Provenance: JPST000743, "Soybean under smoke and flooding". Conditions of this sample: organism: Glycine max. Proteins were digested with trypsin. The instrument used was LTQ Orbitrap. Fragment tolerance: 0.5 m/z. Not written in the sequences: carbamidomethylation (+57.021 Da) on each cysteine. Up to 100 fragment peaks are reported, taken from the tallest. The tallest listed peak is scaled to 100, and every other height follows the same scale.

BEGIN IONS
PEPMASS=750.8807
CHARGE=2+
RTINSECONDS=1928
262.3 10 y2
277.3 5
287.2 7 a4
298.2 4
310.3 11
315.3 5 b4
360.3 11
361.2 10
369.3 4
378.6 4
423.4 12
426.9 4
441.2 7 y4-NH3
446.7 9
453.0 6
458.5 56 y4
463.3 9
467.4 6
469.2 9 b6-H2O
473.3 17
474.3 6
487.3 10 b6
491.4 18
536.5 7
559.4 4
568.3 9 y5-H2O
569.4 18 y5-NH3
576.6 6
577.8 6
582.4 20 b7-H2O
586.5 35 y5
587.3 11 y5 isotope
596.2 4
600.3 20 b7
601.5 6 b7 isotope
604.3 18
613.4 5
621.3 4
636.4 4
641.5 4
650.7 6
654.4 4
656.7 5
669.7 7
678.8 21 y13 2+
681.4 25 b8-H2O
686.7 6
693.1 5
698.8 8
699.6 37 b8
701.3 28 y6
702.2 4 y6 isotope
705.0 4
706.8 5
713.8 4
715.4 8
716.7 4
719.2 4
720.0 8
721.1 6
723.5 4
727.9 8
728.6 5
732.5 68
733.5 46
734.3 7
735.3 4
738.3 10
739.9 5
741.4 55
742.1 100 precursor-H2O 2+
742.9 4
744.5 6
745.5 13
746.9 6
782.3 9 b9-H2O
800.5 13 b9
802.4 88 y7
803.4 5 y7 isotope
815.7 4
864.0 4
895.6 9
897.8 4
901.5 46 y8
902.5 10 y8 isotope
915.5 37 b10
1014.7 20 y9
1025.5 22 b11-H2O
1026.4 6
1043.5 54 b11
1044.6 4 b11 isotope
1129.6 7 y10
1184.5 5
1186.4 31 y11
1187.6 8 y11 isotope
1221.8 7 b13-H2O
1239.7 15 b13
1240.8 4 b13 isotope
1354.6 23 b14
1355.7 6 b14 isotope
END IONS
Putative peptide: SGGIGDIVTDQPVDK (0.99)
PTMs: none
Theoretical neutral mass: 1499.7468 Da
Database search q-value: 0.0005
Precursor neutral mass: 1499.747 Da